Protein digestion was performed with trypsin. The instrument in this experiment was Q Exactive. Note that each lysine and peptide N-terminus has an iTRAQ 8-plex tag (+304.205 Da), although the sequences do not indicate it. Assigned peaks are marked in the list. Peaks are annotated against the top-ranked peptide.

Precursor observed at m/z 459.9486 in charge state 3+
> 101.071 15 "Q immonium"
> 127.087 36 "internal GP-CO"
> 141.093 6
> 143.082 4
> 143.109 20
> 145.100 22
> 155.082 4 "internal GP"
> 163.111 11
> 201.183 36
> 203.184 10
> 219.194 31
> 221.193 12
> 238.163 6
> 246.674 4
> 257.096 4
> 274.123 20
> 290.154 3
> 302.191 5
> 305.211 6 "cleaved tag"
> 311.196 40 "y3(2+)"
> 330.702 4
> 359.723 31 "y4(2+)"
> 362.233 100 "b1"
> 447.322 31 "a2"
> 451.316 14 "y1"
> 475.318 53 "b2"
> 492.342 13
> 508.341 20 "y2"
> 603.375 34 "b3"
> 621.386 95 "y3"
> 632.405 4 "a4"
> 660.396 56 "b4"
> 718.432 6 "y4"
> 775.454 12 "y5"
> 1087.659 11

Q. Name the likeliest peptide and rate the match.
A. GLQGPP(ox)GK (0.90)

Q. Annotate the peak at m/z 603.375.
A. The ion observed at m/z 603.375 is b3. It represents the first 3 residues (GLQ), charge 1+.

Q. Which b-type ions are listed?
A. b1, b2, b3 and b4.

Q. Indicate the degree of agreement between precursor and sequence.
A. The m/z calculates to 459.9485, so the error is +0.2 ppm.

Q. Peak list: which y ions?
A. y1, y2, y3, y4 and y5.